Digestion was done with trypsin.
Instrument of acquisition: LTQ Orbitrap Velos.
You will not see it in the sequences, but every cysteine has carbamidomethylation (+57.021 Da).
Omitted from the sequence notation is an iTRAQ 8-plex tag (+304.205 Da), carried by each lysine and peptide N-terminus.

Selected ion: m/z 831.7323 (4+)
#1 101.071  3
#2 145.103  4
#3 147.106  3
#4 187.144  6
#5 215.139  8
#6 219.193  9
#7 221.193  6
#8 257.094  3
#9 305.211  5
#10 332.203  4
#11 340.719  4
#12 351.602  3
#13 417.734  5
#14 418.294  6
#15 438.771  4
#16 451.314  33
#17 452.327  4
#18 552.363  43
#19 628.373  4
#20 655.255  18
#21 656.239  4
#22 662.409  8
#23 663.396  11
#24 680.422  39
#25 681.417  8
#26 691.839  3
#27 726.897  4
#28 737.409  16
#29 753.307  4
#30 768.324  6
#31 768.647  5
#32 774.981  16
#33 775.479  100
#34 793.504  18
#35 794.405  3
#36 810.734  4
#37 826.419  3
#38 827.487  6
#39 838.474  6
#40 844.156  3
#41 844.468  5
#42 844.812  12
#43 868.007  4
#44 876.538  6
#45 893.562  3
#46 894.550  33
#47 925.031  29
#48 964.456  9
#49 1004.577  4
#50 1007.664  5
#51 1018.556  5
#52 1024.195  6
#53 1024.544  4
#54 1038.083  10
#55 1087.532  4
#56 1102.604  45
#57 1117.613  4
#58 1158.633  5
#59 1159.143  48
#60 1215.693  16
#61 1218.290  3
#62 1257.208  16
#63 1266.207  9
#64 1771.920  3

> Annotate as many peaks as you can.
* 451.31 = y1 +K
* 552.36 = y2 +T
* 680.42 = y3 +Q
* 340.72 = y3++
* 793.50 = y4 +L
* 894.55 = y5 +T
* 418.29 = b1 +L
* 737.41 = b4 +GFD
* 1004.58 = b7 +PLG
* 775.48 = b9++ +LK
* 925.03 = b12++ +PSD
* 1038.08 = b14++ +PE
* 1102.60 = b15++ +E
* 1159.14 = b16++ +L
* 1215.69 = b17++ +I
* 1266.21 = b18++ +T
* 662.41 = y3-H2O
* 663.40 = y3-NH3
* 332.20 = y3-NH3++
* 876.54 = y5-H2O
* 438.77 = y5-H2O++
* 1257.21 = b18-H2O++
* 187.14 = internal-IT-CO
* 215.14 = internal-IT
* 655.26 = internal-PSDPEE
* 101.07 = imm(Q)
* 305.21 = tag ion

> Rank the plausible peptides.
{"LGFDPLGLKPSDPEELITLQTK": 0.99}

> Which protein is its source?
Uncharacterized protein (PTTT1_LOCUS39300, A0A8J9SEX7), residues 124 to 145.

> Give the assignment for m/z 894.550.
The m/z 894.550 peak is y5, meaning the last 5 residues (TLQTK), charge 1+.

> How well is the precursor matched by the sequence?
The calculated value is m/z 831.7362, and the resulting error is -4.7 ppm.

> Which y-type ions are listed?
y1, y2, y3, y4 and y5.